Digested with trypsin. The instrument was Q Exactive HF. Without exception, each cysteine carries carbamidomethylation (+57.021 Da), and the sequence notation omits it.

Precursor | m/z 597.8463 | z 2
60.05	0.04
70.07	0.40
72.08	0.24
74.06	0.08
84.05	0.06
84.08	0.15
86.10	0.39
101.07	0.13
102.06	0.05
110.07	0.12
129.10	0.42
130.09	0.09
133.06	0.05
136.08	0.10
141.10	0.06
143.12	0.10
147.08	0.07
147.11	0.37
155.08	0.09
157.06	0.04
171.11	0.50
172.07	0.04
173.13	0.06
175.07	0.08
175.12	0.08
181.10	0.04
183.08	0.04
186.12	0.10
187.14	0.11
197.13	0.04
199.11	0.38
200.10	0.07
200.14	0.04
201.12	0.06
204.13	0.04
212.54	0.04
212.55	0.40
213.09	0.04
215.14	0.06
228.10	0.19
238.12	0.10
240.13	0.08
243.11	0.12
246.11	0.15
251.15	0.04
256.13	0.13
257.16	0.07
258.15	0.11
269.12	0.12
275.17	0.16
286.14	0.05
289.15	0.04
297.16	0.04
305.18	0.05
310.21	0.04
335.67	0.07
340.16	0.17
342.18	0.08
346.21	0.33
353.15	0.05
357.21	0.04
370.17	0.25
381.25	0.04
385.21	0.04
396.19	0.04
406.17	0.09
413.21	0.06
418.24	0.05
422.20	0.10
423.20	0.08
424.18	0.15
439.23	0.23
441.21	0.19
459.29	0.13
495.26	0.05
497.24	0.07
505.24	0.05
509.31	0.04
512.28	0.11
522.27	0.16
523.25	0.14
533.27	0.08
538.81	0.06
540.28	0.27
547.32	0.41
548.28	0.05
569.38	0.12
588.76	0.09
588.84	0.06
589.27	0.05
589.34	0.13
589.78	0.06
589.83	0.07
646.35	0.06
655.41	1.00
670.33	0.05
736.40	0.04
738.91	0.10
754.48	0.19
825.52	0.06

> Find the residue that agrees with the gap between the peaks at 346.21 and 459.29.
The gap amounts to 113.08; the matching residue is leucine or isoleucine (L/I) at residue mass 113.08.

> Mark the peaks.
- y_1, 147.11
- y_2, 275.17
- y_3, 346.21
- y_4, 459.29
- y_6, 655.41
- y_7, 754.48
- y_8, 825.52
- y_11 2+, 547.32
- b_2, 199.11
- b_3, 256.13
- b_4, 370.17
- b_5, 441.21
- b_6, 540.28
- b_8, 736.40
- y_1-H2O, 129.10
- y_1-NH3, 130.09
- y_2-H2O, 257.16
- y_2-NH3, 258.15
- y_11-NH3 2+, 538.81
- b_2-H2O, 181.10
- b_3-H2O, 238.12
- b_4-NH3, 353.15
- b_5-H2O, 423.20
- b_5-NH3, 424.18
- b_6-H2O, 522.27
- b_6-NH3, 523.25
- a_1, 74.06
- a_2, 171.11
- a_4, 342.18
- a_5, 413.21
- a_6, 512.28
- parent-H2O 2+, 588.84
- parent-NH3 2+, 589.34
- int(PG), 155.08
- int(GN), 172.07
- int(VP), 197.13
- int(AQ), 200.10
- int(GNA), 243.11
- int(PGN), 269.12
- int(PVI), 310.21
- int(PGNA), 340.16
- int(PVIA), 381.25
- int(PGNAV), 439.23
- int(PVIAQ), 509.31
- imm P, 70.07
- imm V, 72.08
- imm Q-NH3, 84.05
- imm K-NH3, 84.08
- imm L/I, 86.10
- imm Q, 101.07

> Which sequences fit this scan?
TPGNAVPVIAQK
Conf.: 0.99